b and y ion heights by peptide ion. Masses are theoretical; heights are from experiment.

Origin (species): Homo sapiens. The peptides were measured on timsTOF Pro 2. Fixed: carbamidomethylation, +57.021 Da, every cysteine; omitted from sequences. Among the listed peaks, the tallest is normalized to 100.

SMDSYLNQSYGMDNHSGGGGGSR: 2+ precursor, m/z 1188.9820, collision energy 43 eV
334.1067 3 b(3)
584.2021 14 b(5)
634.2903 18 y(8)
885.3922 23 y(10)
1026.4197 22 b(9)
1188.4811 17 y(13)
1189.4830 100 b(10)

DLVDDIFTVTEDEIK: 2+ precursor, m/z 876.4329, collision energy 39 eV
229.1183 7 b(2)
389.2395 60 y(3)
504.2664 30 y(4)
558.2406 57 b(5)
633.3090 10 y(5)
671.3246 76 b(6)
734.3567 100 y(6)
818.3931 18 b(7)
919.4407 36 b(8)
934.4728 32 y(8)
1081.5411 66 y(9)
1194.6252 28 y(10)
1309.6522 15 y(11)
1424.6791 29 y(12)
1523.7476 7 y(13)

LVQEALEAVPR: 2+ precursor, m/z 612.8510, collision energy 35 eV
272.1717 22 y(2)
341.2183 45 b(3)
371.2401 27 y(3)
442.2773 29 y(4)
470.2609 25 b(4)
541.2980 41 b(5)
571.3198 100 y(5)
654.3821 42 b(6)
684.4039 46 y(6)
755.4410 31 y(7)
854.4618 23 b(8)
884.4836 27 y(8)
1012.5422 28 y(9)

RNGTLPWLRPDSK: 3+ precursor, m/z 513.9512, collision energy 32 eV
234.1448 37 y(2)
328.1728 44 b(3)
349.1718 91 y(3)
358.2085 74 y(6)²⁺
429.2205 67 b(4)
446.2245 62 y(4)
451.2481 70 y(7)²⁺
499.7745 60 y(8)²⁺
542.3045 34 b(5)
547.8145 52 b(9)²⁺
602.3256 78 y(5)
635.3511 9 y(11)²⁺
653.8544 64 b(11)²⁺
697.3704 64 b(12)²⁺
715.4097 75 y(6)
825.4366 100 b(7)
901.4890 49 y(7)
938.5207 35 b(8)
998.5418 36 y(8)

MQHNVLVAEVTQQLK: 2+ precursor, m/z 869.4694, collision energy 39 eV
388.2554 59 y(3)
397.1653 59 b(3)
511.2082 74 b(4)
516.3140 26 y(4)
610.2766 21 b(5)
617.3617 100 y(5)
716.4301 90 y(6)
723.3607 36 b(6)
822.4291 60 b(7)
845.4727 21 y(7)
893.4662 56 b(8)
916.5098 58 y(8)
1015.5782 57 y(9)
1121.5771 42 b(10)
1128.6624 42 y(10)
1222.6249 81 b(11)
1227.7307 11 y(11)
1341.7737 12 y(12)

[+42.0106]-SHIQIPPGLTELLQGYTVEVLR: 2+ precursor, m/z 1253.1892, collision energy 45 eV
380.1928 30 b(3)
508.2514 59 b(4)
621.3355 100 b(5)
718.3882 29 b(6)
1064.5735 68 y(9)
1177.6576 47 y(10)

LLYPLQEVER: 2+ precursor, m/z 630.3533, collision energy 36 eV
403.2299 49 y(3)
487.2915 67 b(4)
532.2725 83 y(4)
660.3311 52 y(5)
773.4152 98 y(6)
870.4680 100 y(7)
1033.5312 11 y(8)
1146.6154 11 y(9)

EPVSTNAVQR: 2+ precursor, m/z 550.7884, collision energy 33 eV
587.3260 100 y(5)
628.2937 12 b(6)
688.3737 82 y(6)
775.4057 47 y(7)
874.4741 54 y(8)

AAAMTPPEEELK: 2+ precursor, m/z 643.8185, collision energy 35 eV
345.1591 28 b(4)
744.3774 14 y(6)
841.4302 100 y(7)
942.4778 39 y(8)
1073.5183 54 y(9)
1144.5554 18 y(10)